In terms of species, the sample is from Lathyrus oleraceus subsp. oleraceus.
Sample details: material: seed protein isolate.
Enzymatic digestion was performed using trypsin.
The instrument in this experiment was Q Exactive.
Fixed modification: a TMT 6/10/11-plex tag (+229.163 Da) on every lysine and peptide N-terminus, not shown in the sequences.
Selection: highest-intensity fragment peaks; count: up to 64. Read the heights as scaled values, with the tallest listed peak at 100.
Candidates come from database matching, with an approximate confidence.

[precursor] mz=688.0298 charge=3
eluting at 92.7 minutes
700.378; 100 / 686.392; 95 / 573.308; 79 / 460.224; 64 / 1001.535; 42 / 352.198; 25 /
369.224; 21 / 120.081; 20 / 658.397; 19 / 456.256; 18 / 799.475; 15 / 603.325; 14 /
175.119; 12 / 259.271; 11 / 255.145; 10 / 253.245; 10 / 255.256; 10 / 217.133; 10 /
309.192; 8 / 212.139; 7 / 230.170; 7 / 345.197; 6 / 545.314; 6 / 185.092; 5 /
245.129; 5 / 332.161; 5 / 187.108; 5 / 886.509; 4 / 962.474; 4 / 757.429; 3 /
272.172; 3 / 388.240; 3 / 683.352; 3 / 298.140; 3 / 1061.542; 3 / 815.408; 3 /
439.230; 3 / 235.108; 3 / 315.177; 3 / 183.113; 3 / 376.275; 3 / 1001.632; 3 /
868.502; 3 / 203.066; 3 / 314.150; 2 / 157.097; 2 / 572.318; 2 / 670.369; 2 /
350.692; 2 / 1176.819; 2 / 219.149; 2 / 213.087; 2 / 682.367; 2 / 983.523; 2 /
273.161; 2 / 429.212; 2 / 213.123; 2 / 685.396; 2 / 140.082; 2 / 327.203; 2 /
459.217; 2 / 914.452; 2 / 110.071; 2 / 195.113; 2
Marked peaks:
120.081,imm(F)
157.097,int(SP-CO)
175.119,y1+
185.092,int(SP)
195.113,int(PP)
203.066,int(SD)
213.087,int(DP)
217.133,int(PF-CO)
230.170,tag ion
235.108,int(FS)
245.129,int(PF)
255.145,y2-NH3+
272.172,y2+
314.150,int(PFS-H2O)
332.161,int(PFS)
345.197,b1+
350.692,y6++
352.198,y3-NH3+
369.224,y3+
429.212,int(PFSP)
439.230,y4-NH3+
456.256,y4+
460.224,b2+
545.314,a3+
573.308,b3+
603.325,y5+
658.397,a4+
682.367,y6-H2O+
683.352,y6-NH3+
686.392,b4+
700.378,y6+
799.475,b5+
815.408,y7+
868.502,b6-H2O+
886.509,b6+
962.474,y8+
983.523,b7-H2O+
1001.535,b7+
1061.542,y9+
Possible identities:
* DDLLLSDVFDPFSPPR (0.99)
Mods: only the fixed ones
Elemental formula: C92[13C]4H145N20[15N]O29
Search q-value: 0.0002
Residues the ladder does not order: none